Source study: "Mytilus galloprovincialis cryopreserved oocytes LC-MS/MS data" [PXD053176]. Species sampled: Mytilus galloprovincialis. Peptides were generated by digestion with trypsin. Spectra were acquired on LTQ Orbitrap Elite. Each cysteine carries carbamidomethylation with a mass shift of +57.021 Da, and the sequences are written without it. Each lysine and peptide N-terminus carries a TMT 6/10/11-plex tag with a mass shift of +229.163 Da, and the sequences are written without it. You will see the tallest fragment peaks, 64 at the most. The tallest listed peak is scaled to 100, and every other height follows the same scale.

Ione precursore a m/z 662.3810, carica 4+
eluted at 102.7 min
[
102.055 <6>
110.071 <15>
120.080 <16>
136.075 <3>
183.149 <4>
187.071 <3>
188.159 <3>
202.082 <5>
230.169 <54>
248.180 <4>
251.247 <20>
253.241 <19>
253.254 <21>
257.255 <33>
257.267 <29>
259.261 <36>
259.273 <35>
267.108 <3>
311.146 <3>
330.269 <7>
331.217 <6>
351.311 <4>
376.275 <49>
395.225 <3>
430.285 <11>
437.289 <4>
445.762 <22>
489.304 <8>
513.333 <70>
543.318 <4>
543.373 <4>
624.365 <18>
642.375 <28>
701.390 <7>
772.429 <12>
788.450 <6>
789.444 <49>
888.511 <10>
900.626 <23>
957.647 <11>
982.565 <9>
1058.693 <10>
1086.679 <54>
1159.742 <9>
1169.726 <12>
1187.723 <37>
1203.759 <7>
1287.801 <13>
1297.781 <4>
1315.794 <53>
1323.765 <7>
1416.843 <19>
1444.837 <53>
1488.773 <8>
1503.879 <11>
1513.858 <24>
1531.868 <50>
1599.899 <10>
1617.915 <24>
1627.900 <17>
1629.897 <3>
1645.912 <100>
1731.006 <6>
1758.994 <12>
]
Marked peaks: [(102.055, "imm E"), (110.071, "imm H"), (120.080, "imm F"), (187.071, "GE internal"), (202.082, "SN internal"), (230.169, "whole tag"), (267.108, "EH internal"), (331.217, "b1"), (376.275, "y1"), (395.225, "y4^2"), (430.285, "b2"), (513.333, "y2"), (543.373, "b3"), (624.365, "y3-18"), (642.375, "y3"), (789.444, "y4"), (888.511, "y5"), (900.626, "b4"), (957.647, "b5"), (1058.693, "a6"), (1086.679, "b6"), (1169.726, "b7-18"), (1287.801, "a8"), (1297.781, "b8-18"), (1315.794, "b8"), (1416.843, "a9"), (1444.837, "b9"), (1503.879, "a10"), (1513.858, "b10-18"), (1531.868, "b10"), (1617.915, "a11"), (1627.900, "b11-18"), (1645.912, "b11"), (1731.006, "a12"), (1758.994, "b12")]
Sequence: TVIKGETQESNLVFEHK
P(correct): 0.99
Lower-ranked matches: -
Modifications: only the fixed ones | Bond coverage: 15 of 16 | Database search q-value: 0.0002 | Source protein: Uncharacterized protein (MGAL_10B007857, A0A8B6DKJ4) | Protein positions: 221-237 | Measured neutral mass: 2645.495 Da